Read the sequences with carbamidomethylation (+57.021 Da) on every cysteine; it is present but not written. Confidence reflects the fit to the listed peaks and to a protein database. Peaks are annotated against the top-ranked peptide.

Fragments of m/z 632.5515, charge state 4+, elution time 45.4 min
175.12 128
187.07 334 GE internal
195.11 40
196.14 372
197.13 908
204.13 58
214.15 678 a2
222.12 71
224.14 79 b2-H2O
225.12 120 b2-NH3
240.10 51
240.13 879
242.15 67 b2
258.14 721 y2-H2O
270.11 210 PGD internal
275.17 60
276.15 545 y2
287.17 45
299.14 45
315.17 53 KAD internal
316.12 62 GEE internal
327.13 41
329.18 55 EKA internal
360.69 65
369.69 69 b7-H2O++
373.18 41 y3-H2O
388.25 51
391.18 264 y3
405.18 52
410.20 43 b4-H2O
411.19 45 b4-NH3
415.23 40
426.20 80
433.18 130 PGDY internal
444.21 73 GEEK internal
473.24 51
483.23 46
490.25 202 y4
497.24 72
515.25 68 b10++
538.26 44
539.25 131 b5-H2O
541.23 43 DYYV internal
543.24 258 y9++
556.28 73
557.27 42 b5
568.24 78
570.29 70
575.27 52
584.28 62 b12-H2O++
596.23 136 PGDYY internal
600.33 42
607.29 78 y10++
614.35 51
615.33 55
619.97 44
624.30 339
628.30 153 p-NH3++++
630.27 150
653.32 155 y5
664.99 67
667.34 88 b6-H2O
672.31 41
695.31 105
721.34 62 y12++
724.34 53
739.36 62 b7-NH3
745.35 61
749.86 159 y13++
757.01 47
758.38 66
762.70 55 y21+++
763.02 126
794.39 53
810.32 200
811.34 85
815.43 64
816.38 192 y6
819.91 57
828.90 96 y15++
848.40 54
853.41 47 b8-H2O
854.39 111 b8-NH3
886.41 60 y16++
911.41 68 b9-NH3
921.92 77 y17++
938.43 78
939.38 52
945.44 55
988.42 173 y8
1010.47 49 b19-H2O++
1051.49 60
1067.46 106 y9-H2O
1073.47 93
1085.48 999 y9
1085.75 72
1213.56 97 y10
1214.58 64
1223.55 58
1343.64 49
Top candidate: QIGEEKADGTGVEKPGDYYVDEK
Confidence: 99%
Molecular formula: C109H167N27O42; Monoisotopic mass: 2526.1762 Da; Mass error: +0.3 ppm; Intensity explained: 56%; Protein's organism: Cupriavidus metallidurans; Order taken from the database: Q1-I2, G3-E5, G9-T10, V12-E13, G16-D17, E22-K23

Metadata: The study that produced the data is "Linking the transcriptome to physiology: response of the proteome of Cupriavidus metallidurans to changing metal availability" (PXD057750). The biological material was derived from Cupriavidus metallidurans CH34. Cleaved with trypsin. Fragment spectra were generated by HCD and measured on Orbitrap Exploris 480.